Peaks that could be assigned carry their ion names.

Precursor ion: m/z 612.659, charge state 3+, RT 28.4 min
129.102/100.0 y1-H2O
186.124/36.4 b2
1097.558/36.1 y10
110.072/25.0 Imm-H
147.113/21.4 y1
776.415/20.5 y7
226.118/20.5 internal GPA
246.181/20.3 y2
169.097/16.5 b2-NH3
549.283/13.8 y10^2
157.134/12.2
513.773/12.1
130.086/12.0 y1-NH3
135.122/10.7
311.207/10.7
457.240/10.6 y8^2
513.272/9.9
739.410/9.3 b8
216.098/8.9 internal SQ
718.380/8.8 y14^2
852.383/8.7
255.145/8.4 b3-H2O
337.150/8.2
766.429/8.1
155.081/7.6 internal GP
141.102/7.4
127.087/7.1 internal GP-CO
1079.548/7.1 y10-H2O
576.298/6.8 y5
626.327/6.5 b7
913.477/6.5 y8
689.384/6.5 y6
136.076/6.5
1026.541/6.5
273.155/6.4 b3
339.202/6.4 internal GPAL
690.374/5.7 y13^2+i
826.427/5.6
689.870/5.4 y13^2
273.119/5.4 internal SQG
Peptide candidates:
- GKSQGPALPSHSLSNEVK (99%)
PTMs: none; Formula: C78H130N24O27; Intensity explained: 81%; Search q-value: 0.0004; Precursor neutral mass: 1834.955 Da

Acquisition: The sample was obtained from Mus musculus. Conditions of this sample: treatment: pulsed SILAC heavy lysine diet. Digestion enzyme: trypsin. Fragment ions were generated by HCD.